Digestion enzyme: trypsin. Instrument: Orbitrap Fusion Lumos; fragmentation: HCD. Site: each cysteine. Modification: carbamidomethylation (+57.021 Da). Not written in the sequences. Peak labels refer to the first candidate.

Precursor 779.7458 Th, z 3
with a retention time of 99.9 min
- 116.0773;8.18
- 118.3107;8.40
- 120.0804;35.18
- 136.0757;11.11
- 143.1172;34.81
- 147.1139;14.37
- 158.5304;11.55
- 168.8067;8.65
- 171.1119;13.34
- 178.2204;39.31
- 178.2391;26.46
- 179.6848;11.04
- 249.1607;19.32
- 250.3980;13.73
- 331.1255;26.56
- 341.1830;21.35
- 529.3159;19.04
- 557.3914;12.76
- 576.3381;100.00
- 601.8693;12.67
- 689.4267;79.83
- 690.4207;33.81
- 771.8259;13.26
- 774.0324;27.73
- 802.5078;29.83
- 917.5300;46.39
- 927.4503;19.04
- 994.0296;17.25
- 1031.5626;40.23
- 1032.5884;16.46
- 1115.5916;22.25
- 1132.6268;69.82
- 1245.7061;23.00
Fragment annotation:
mz,ion
147.1139,y1
576.3381,y6
689.4267,y7
802.5078,y8
917.5300,y9
1031.5626,y10
1132.6268,y11
1245.7061,y12
171.1119,b2
1115.5916,y11-NH3
341.1830,b4-H2O
927.4503,b10-H2O
143.1172,a2
331.1255,internal TND
120.0804,immonium F
Candidate: GISTLDAEASFITNDLLGSALTK (confidence 90%)
Modifications: none
Formula: C102H169N25O37
Monoisotopic mass: 2336.2111 Da
Cleavage: one end was not made by the enzyme